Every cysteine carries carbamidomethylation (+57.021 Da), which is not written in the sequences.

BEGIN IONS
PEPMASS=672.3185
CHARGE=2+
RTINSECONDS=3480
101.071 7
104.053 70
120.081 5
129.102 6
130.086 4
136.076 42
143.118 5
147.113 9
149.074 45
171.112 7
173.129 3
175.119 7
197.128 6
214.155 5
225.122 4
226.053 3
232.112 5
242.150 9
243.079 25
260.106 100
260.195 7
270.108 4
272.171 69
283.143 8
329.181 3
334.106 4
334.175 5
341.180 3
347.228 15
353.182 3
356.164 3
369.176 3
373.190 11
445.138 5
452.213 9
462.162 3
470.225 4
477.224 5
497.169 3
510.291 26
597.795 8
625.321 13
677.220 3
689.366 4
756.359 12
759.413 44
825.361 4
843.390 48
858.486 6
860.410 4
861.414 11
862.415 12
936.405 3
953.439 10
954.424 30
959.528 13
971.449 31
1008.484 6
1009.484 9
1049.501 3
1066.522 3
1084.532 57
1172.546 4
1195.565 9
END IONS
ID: MQIQSMDYSLK
Confidence: 0.99
Modifications: none
Theoretical neutral mass: 1342.6261 Da
Bond coverage: 9 of 10
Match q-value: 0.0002
Order not fixed by the main ion series: M1-Q2
Matched peaks: 147.113 y(1), 260.195 y(2), 347.228 y(3), 510.291 y(4), 625.321 y(5), 756.359 y(6), 843.390 y(7), 971.449 y(8), 1084.532 y(9), 260.106 b(2), 373.190 b(3), 129.102 y(1)-18, 130.086 y(1)-17, 953.439 y(8)-18, 954.424 y(8)-17, 477.224 y(8)-18^2, 1066.522 y(9)-18, 1195.565 y(10)-17, 597.795 y(10)-18^2, 243.079 b(2)-17, 356.164 b(3)-17, 232.112 a(2), 214.155 internal-QI-28, 242.150 internal-QI, 329.181 internal-IQS, 334.106 internal-SMD, 462.162 internal-QSMD, 497.169 internal-SMDY, 101.071 imm. Q, 104.053 imm. M, 136.076 imm. Y

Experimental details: The sample under study is from Segatella baroniae B14. Digestion: trypsin. The spectra come from Q Exactive HF, and fragmentation was by HCD.